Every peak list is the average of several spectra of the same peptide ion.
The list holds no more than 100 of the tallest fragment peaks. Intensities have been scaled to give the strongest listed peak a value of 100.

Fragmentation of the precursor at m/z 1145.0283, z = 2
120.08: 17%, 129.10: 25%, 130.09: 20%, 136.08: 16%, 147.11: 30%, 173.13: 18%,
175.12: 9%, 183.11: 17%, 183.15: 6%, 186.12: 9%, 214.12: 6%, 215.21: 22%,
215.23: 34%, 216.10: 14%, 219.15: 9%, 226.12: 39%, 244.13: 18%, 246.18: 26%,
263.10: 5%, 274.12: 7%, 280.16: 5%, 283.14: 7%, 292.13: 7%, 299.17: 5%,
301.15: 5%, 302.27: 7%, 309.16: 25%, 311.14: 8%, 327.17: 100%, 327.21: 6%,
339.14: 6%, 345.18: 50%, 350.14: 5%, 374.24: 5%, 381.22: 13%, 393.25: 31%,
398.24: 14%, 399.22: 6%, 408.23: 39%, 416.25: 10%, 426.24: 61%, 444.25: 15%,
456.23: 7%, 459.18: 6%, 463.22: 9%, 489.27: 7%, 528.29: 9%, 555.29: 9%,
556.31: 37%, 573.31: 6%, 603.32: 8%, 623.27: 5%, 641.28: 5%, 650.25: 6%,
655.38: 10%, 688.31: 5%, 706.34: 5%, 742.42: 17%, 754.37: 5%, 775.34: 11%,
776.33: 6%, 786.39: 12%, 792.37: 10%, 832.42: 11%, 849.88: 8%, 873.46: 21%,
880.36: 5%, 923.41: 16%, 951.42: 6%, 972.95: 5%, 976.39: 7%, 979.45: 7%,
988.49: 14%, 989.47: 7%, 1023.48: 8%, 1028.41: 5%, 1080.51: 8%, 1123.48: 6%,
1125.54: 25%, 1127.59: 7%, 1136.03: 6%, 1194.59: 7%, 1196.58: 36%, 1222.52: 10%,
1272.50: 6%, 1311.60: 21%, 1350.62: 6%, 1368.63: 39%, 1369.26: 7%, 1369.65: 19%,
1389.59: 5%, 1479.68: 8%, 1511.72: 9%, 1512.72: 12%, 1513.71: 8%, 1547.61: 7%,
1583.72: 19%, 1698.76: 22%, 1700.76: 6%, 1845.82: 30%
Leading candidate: GSVTVFDSQGN(deam)AHDMSVYFVK
Certainty: firm
Alternatives: nothing close
Modifications: deamidation on N11
Calculated monoisotopic mass: 2288.0419 Da
Intensity explained: 63%
Backbone bonds with an ion: 17 of 20
Taxon: Escherichia coli
Order not fixed by the main ion series: G1-V3, S8-Q9
Assignments: 120.08 -> immonium F, 129.10 -> y1-H2O, 130.09 -> y1-NH3, 136.08 -> immonium Y, 147.11 -> y1, 216.10 -> internal-SQ, 226.12 -> b3-H2O, 244.13 -> b3, 246.18 -> y2, 263.10 -> internal-FD, 283.14 -> internal-YF-CO, 311.14 -> internal-YF, 327.17 -> b4-H2O, 345.18 -> b4, 350.14 -> internal-FDS, 393.25 -> y3, 416.25 -> a5, 426.24 -> b5-H2O, 444.25 -> b5, 463.22 -> internal-TVFD, 556.31 -> y4, 573.31 -> b6-H2O, 655.38 -> y5, 706.34 -> b7, 742.42 -> y6, 792.37 -> y14(2+), 849.88 -> y15(2+), 873.46 -> y7, 923.41 -> y16(2+), 972.95 -> y17(2+), 988.49 -> y8, 1023.48 -> y18(2+), 1125.54 -> y9, 1136.03 -> precursor-H2O(2+), 1196.58 -> y10, 1311.60 -> y11, 1350.62 -> y12-H2O, 1368.63 -> y12, 1369.65 -> y12 M+1, 1479.68 -> y13-NH3, 1583.72 -> y14, 1698.76 -> y15, 1845.82 -> y16

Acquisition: This one is from Escherichia coli. Ions fragmented via HCD.